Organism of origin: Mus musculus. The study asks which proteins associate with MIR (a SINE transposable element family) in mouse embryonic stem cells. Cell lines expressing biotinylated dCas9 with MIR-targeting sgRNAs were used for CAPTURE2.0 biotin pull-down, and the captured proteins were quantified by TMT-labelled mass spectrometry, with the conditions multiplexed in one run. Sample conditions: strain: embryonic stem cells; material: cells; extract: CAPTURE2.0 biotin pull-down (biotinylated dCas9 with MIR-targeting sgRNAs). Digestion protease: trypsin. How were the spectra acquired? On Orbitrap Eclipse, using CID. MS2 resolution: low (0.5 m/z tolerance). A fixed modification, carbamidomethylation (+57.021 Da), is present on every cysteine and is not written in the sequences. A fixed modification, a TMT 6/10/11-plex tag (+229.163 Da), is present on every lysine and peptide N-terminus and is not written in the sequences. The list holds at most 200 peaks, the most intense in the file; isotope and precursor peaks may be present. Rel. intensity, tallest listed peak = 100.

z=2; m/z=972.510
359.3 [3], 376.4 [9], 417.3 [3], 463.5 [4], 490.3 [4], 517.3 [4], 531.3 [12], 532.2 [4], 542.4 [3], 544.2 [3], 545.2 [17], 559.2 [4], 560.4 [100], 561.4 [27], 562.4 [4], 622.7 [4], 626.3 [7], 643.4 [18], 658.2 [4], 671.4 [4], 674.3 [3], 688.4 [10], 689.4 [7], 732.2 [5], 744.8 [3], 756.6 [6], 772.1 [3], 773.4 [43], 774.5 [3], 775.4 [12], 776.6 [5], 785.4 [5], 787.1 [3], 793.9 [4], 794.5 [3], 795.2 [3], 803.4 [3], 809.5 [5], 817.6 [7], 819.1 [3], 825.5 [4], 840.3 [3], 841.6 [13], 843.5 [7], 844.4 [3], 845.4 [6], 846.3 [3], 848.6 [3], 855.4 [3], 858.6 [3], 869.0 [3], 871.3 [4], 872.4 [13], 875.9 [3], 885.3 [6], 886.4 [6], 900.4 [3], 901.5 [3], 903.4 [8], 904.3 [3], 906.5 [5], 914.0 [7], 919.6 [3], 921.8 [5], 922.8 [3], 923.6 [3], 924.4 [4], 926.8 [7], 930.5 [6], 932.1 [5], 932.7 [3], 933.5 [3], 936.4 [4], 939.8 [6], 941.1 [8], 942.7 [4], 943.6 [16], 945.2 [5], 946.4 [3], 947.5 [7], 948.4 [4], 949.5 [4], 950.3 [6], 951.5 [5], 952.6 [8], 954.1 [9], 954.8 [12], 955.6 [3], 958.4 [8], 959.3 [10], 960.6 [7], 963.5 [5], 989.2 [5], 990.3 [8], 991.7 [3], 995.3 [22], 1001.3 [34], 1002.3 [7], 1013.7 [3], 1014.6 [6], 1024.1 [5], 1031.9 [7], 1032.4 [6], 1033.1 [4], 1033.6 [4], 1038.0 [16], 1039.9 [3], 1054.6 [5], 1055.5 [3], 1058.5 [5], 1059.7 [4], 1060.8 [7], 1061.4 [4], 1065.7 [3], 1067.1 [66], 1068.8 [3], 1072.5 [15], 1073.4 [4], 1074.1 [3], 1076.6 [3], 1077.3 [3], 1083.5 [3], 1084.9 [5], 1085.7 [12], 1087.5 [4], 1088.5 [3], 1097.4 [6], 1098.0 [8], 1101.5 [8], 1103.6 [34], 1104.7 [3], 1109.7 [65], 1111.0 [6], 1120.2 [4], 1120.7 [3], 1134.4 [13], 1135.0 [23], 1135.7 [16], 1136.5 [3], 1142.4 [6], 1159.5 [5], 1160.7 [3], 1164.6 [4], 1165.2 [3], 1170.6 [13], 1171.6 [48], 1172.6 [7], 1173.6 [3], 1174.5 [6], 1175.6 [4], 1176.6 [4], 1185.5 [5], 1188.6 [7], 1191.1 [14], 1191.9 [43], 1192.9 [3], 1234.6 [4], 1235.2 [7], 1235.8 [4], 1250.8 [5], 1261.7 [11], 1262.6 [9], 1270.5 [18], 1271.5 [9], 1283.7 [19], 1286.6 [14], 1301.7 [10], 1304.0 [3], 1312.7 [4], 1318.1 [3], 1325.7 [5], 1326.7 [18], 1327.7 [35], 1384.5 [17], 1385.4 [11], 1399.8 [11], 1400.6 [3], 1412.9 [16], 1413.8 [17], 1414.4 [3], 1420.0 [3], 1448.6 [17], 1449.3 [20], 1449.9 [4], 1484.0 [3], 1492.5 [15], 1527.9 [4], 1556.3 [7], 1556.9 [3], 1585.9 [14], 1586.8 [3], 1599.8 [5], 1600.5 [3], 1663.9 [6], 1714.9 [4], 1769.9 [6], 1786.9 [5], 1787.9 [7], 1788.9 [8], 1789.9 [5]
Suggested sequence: EGEIDVAASSIPELER, probability 0.99
Modifications: only the fixed ones
Monoisotopic mass: 1943.0050 Da
From protein: Bromodomain adjacent to zinc finger domain protein 2A (Baz2a, Q91YE5)
Position in protein: 1064-1079
Taxon: Mus musculus
Order not shown by the fragments: G2-E3, P12-E13, L14-E15
Explained peaks: 1171.6 (y11), 773.4 (b5), 1001.3 (y9), 1283.7 (b11-H2O), 643.4 (y5), 545.2 (b3), 943.6 (b7), 1072.5 (y10), 1286.6 (y12), 1585.9 (y15), 872.4 (b6), 1170.6 (b10-H2O), 1399.8 (y13), 1301.7 (b11), 1101.5 (b9), 1188.6 (b10), 843.5 (y7), 1002.3 (y9 isotope), 1172.6 (y11 isotope), 1769.9 (b15), 1014.6 (b8), 930.5 (y8), 1073.4 (y10 isotope), 517.3 (a3), 1527.9 (b13), 359.3 (b1), 1586.8 (y15 isotope), 417.3 (y3), 774.5 (b5 isotope), 1400.6 (y13 isotope)